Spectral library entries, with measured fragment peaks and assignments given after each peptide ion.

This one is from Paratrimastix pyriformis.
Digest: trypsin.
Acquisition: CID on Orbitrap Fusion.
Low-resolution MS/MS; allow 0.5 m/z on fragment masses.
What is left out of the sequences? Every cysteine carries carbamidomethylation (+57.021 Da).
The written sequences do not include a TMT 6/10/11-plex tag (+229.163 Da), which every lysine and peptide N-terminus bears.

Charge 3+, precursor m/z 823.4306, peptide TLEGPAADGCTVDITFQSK
mz:376.25 int:0.333 = y1;
mz:377.21 int:0.079 = y1 isotope;
mz:463.29 int:0.379 = y2;
mz:521.41 int:0.089 = b9^2+;
mz:573.31 int:0.249 = b3;
mz:574.27 int:0.081 = b3 isotope;
mz:591.34 int:0.355 = y3;
mz:592.33 int:0.059;
mz:597.32 int:0.107;
mz:606.32 int:0.092;
mz:642.78 int:0.065 = b11-H2O^2+;
mz:692.56 int:0.639 = b12-H2O^2+;
mz:701.39 int:0.243 = b12^2+;
mz:704.29 int:0.060;
mz:733.02 int:0.076;
mz:738.43 int:0.396 = y4;
mz:739.65 int:0.057;
mz:749.85 int:0.070 = b13-H2O^2+;
mz:758.88 int:0.290 = b13^2+;
mz:798.52 int:0.132 = b6;
mz:805.29 int:0.067;
mz:806.62 int:0.075 = b14-H2O^2+;
mz:811.57 int:0.153;
mz:839.53 int:0.460 = y5;
mz:853.94 int:0.146;
mz:857.00 int:0.269 = b15-H2O^2+;
mz:866.08 int:0.485 = b15^2+;
mz:869.49 int:0.185 = b7;
mz:930.51 int:0.391 = b16-H2O^2+;
mz:944.38 int:0.074;
mz:952.57 int:0.057 = y6;
mz:1003.50 int:0.073 = b17^2+;
mz:1037.88 int:0.087 = b18-H2O^2+;
mz:1047.23 int:1.000 = b18^2+;
mz:1049.36 int:0.083;
mz:1067.67 int:0.209 = y7;
mz:1068.62 int:0.069 = y7 isotope;
mz:1201.66 int:0.098 = b10;
mz:1401.78 int:0.092 = b12;
mz:1516.69 int:0.083 = b13
Confidence: 0.99